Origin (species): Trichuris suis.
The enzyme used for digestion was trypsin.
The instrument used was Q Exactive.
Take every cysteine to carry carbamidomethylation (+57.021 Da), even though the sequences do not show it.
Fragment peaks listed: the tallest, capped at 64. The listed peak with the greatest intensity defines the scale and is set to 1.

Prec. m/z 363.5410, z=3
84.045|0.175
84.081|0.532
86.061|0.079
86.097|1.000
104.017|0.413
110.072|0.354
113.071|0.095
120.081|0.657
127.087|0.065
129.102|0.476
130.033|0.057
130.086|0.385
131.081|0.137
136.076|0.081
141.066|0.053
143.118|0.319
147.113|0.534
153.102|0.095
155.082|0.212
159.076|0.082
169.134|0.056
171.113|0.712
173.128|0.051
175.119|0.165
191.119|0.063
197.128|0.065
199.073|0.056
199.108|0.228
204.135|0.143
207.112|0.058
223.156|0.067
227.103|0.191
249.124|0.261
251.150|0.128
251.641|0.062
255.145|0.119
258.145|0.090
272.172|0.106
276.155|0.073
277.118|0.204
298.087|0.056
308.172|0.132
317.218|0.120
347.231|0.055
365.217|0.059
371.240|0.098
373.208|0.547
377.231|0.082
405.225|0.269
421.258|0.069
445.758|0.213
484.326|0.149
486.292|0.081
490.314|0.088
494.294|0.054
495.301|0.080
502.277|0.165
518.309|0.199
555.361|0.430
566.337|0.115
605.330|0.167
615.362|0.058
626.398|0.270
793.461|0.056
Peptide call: TPPGIHIPEK, high
Modifications: none | Elemental formula: C50H81N13O14 | Intensity explained: 52% | Cleavages seen: 6 of 9 | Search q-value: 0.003 | Cleavage: one end was not made by the enzyme | Order not shown by the fragments: T1-P2, G4-H6
Marked peaks: 84.05 [immonium E-H2O], 84.08 [immonium K-NH3], 86.10 [immonium L/I], 110.07 [immonium H], 129.10 [y1-H2O], 130.09 [y1-NH3], 147.11 [y1], 171.11 [a2], 199.11 [b2], 258.15 [y2-H2O], 276.16 [y2], 308.17 [internal GIH], 365.22 [internal PPGI], 373.21 [y3], 405.23 [internal PGIH], 421.26 [internal GIHI], 445.76 [y8²⁺], 486.29 [y4], 502.28 [internal PPGIH], 518.31 [internal PGIHI], 615.36 [internal PPGIHI], 793.46 [y7]